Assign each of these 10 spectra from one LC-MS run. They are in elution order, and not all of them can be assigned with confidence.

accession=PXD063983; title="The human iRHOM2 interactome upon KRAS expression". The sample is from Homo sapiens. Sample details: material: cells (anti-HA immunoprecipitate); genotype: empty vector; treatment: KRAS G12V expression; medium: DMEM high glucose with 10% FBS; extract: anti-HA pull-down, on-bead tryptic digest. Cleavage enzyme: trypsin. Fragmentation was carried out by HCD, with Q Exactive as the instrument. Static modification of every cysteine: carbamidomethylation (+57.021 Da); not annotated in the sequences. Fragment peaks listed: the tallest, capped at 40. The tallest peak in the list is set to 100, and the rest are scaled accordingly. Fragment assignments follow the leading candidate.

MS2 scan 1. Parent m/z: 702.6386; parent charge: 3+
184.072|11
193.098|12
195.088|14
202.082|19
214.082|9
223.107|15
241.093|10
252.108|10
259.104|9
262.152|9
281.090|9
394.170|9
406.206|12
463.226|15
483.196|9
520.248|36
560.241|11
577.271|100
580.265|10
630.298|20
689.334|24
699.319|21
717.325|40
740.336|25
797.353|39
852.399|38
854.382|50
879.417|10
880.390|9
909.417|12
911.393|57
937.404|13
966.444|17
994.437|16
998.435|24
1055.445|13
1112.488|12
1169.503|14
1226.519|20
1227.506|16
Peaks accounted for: none
Shortlist: unknown
Measured neutral mass: 2104.894 Da

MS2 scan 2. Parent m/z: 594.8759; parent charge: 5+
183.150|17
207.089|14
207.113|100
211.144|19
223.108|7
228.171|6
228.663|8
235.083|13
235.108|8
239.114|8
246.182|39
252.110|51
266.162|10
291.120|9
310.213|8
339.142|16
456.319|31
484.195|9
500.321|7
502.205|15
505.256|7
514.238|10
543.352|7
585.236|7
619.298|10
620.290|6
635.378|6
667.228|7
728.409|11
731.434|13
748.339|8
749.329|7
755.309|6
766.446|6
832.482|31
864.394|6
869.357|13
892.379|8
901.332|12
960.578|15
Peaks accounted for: none
Shortlist: unknown
Measured neutral mass: 2969.343 Da

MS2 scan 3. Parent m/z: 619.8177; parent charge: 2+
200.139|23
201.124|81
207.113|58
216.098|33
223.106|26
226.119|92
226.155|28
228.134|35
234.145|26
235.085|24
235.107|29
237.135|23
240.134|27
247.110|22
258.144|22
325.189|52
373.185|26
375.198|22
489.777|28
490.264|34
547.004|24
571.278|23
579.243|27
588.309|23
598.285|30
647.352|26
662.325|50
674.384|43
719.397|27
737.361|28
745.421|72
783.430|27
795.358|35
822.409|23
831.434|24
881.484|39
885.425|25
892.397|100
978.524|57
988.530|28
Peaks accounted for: none
Shortlist: no reliable match
Measured neutral mass: 1237.621 Da

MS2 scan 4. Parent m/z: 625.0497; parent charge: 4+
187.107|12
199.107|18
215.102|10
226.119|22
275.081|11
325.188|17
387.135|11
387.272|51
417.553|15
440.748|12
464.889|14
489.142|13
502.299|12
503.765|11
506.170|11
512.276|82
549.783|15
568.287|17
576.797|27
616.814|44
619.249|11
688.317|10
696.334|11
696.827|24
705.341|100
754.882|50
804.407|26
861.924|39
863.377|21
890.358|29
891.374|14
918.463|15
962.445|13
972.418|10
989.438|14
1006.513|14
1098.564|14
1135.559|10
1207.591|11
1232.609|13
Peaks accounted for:
m/z 187.11: internal-VS
m/z 215.10: internal-DV
m/z 226.12: b3-H2O
m/z 275.08: internal-CN
m/z 387.14: internal-CPE
m/z 387.27: y3
m/z 502.30: y4
m/z 503.77: y9-NH3^2
m/z 512.28: y9^2
m/z 568.29: y10-NH3^2
m/z 576.80: y10^2
m/z 616.81: y11-NH3^2
m/z 696.33: y12-H2O^2
m/z 696.83: y12-NH3^2
m/z 705.34: y12^2
m/z 754.88: y13^2
m/z 804.41: y14^2
m/z 861.92: y15^2
m/z 918.46: y16^2
m/z 972.42: b10-NH3
m/z 989.44: b10
m/z 1006.51: y9-NH3
m/z 1135.56: y10-NH3
m/z 1232.61: y11-NH3
Shortlist:
- GVSGSCNIDVVCPEGNGHRDVIR (high)
Modified residues: only the fixed ones; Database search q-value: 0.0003; Measured neutral mass: 2496.170 Da; Order not shown by the fragments: G1-N7, C12-P13, G15-R19, V21-R23

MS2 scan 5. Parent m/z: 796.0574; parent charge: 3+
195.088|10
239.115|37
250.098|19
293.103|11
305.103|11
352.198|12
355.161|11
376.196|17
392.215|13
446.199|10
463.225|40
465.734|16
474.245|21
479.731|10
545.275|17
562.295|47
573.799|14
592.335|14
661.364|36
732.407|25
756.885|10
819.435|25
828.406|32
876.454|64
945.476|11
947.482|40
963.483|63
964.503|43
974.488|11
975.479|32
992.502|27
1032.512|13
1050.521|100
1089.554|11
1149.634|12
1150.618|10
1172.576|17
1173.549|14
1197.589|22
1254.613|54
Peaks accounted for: none
Shortlist: no reliable match
Measured neutral mass: 2385.150 Da

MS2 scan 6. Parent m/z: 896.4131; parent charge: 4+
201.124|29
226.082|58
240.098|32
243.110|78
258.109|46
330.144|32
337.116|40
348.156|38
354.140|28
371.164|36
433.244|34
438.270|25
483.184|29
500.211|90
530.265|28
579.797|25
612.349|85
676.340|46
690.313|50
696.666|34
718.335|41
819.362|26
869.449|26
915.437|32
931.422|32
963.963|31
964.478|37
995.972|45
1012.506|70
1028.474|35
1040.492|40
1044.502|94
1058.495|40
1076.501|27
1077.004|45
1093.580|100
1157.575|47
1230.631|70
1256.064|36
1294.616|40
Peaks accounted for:
m/z 226.08: b2-NH3
m/z 243.11: b2
m/z 330.14: internal-PSY-H2O
m/z 348.16: internal-PSY
m/z 354.14: b3-NH3
m/z 371.16: b3
m/z 483.18: b4-NH3
m/z 500.21: b4
m/z 612.35: y6-CH4SO
m/z 676.34: y6
m/z 690.31: internal-PSYLND
m/z 915.44: y8-NH3
m/z 1028.47: y27^3
m/z 1044.50: y19-CH4SO^2
m/z 1076.50: y19^2
m/z 1077.00: y19^2 isotope
m/z 1093.58: y10-CH4SO
m/z 1157.58: y10
m/z 1230.63: y11-CH4SO
m/z 1294.62: y11
Shortlist:
- NQQEIPSYLNDEPPEGSM(ox)KDHPQQQPGM(ox)LSR (low)
Measured neutral mass: 3581.623 Da

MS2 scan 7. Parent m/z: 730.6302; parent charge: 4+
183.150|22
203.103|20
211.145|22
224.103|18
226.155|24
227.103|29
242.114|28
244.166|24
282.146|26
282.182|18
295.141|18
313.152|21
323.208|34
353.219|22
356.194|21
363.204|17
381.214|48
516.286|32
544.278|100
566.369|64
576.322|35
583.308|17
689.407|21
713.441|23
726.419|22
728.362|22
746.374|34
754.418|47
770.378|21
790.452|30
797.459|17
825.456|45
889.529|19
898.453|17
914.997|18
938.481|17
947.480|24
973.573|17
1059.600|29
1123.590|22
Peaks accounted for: none
Shortlist: unknown
Measured neutral mass: 2918.492 Da

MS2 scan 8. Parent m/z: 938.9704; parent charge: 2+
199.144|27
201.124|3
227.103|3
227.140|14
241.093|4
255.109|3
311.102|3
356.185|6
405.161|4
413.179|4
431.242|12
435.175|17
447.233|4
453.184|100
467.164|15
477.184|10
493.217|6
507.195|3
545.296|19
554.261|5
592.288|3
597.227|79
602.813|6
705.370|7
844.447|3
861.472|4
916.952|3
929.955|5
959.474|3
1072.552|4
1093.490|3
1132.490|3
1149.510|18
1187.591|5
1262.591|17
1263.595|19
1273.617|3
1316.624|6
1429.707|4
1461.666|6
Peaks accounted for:
m/z 241.09: b4-H2O
m/z 413.18: b6-H2O
m/z 493.22: y4
m/z 545.30: y9^2
m/z 592.29: y5
m/z 602.81: y10^2
m/z 705.37: y6
m/z 844.45: y7-NH3
m/z 861.47: y7
m/z 929.96: precursor-H2O^2
m/z 959.47: y8-NH3
m/z 1072.55: y9-NH3
m/z 1187.59: y10-NH3
m/z 1316.62: y11-NH3
m/z 1429.71: y12-NH3
Shortlist:
- GGSGATLEDLDRLVACSR (high)
Modified residues: only the fixed ones; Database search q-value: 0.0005; Measured neutral mass: 1875.926 Da; Order not shown by the fragments: G1-E8, L10-D11, A15-R18

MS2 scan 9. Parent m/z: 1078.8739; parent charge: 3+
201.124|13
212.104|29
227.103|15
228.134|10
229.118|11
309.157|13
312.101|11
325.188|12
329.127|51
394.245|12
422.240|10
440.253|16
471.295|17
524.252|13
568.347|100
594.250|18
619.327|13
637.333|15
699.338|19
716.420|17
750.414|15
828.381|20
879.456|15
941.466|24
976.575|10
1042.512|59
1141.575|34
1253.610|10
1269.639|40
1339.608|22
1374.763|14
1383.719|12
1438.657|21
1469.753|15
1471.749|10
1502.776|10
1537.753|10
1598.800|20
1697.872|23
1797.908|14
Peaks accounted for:
m/z 201.12: internal-SL
m/z 228.13: internal-QV
m/z 229.12: internal-VE
m/z 524.25: b5
m/z 619.33: b6-H2O
m/z 637.33: b6
m/z 699.34: y6
m/z 750.41: b7
m/z 828.38: y7
m/z 879.46: b8
m/z 941.47: y8
m/z 1042.51: y9
m/z 1141.58: y10
m/z 1269.64: y11
m/z 1339.61: b12
m/z 1438.66: b13
m/z 1469.75: y13
m/z 1537.75: b14
m/z 1598.80: y14
m/z 1697.87: y15
Shortlist:
- GIEHSLIEENCGVVVESIQVTLECGLGHR (very high)
Modified residues: only the fixed ones; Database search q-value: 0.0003; Measured neutral mass: 3233.600 Da; Order not shown by the fragments: G1-S5, E9-G12, S17-I18, C24-R29

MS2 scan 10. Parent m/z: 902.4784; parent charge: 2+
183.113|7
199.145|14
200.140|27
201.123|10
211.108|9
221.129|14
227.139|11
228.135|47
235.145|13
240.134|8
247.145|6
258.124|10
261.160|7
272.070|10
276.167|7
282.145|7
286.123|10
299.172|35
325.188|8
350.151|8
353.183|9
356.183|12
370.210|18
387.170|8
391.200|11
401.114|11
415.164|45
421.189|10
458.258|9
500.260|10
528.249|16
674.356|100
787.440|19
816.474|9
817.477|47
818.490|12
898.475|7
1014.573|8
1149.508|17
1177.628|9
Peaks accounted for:
m/z 200.14: a2
m/z 211.11: b2-NH3
m/z 228.14: b2
m/z 258.12: internal-AW
m/z 282.15: b3-NH3
m/z 286.12: internal-PGM
m/z 299.17: b3
m/z 350.15: internal-WY
m/z 353.18: b4-NH3
m/z 370.21: b4
m/z 391.20: internal-YVQ
m/z 415.16: internal-PGME
m/z 421.19: internal-AWY
m/z 458.26: y8^2
m/z 528.25: internal-PGMEI
m/z 674.36: y6
m/z 787.44: y7
m/z 898.48: y8-NH3
m/z 1014.57: y9
m/z 1177.63: y10
Shortlist:
- NLAAAWYVQIPGMEIK (very high)
Modified residues: none; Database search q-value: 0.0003; Measured neutral mass: 1802.942 Da; Order not shown by the fragments: N1-L2, A5-W6, P11-K16